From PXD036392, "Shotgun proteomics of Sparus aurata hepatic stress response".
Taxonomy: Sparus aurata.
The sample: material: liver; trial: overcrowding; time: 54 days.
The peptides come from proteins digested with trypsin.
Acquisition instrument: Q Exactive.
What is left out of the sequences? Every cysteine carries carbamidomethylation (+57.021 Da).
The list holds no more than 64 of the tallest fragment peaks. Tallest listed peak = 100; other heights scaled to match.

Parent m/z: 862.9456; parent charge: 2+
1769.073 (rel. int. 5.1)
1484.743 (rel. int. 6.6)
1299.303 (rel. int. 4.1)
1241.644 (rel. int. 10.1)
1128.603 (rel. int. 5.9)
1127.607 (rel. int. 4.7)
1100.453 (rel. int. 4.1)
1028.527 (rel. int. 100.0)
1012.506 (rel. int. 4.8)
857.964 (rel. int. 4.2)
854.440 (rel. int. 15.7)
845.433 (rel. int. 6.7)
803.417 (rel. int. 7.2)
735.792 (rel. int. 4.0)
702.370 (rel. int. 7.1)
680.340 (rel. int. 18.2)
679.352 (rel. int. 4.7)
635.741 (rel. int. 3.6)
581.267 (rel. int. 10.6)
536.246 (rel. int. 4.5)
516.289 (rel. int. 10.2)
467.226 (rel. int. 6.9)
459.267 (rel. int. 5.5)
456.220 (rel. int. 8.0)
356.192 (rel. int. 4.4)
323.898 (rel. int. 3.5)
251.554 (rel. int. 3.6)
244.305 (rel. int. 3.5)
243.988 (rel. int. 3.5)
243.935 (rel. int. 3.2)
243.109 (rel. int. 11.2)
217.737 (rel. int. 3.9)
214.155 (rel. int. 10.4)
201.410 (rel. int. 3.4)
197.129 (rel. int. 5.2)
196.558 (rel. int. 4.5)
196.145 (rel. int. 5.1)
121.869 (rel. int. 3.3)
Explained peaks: y(9) = 1028.527 | b(7)-NH3 = 680.340 | precursor-NH3^2+ = 854.440 | internal QN = 243.109 | b(6)-NH3 = 581.267 | a(2) = 214.155 | y(5) = 516.289 | y(11) = 1241.644 | y(7) = 803.417 | y(6) = 702.370 | b(5)-NH3 = 467.226 | y(10) isotope = 1128.603 | y(4) = 459.267 | internal VP = 197.129 | b(7)-H2O = 679.352 | y(10) = 1127.607 | b(4) = 356.192
Ranked matches:
- QLGGQNVPQTWGGINR (0.99)
PTMs: none
Theoretical neutral mass: 1723.8754 Da
Precursor mass error: +0.7 ppm
Cleavages seen: 8 of 15
Neutral mass: 1723.877 Da